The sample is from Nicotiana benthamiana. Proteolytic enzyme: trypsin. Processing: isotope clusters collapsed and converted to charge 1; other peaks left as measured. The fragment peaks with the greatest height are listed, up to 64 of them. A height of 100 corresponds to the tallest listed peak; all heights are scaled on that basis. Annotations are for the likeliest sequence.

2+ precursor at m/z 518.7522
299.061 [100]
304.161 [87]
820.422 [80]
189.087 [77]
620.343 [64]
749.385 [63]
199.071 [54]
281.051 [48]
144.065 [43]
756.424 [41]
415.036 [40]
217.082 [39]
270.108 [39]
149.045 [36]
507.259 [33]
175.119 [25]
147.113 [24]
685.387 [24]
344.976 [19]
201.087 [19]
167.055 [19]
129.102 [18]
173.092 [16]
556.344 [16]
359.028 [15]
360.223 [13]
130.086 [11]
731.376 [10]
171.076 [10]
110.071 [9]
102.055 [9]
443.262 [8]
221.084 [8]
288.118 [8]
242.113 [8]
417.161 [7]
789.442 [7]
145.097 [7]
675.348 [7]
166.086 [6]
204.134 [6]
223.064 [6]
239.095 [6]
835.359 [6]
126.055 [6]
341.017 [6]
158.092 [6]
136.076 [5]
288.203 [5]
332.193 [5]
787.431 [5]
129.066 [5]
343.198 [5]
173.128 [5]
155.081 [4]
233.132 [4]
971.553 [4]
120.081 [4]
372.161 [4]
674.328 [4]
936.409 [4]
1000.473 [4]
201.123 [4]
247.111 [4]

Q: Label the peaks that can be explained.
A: E immonium 102.055, y1-18 129.102, y1-17 130.086, int. TA-28 145.097, y1 147.113, int. TA-18 155.081, int. TA 173.092, a2 189.087, b2-18 199.071, int. AE 201.087, b2 217.082, b3-18 270.108, b3 288.118, y3-17 343.198, y3 360.223, b4 417.161, y4-64 443.262, y4 507.259, y5-64 556.344, y5 620.343, y6-64 685.387, y6-18 731.376, y6 749.385, y7-64 756.424, y7 820.422

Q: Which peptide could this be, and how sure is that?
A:
* DTAEIM[Oxidation]NVK 0.99

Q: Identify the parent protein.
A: FACT complex subunit (LOC104221634, A0A1U7VSZ8, Nicotiana sylvestris), residues 200 to 208; number of other genes with the same peptide: 2.

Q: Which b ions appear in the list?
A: b2, b3 and b4.

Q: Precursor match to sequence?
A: The m/z calculates to 518.7526, so the error is -0.8 ppm.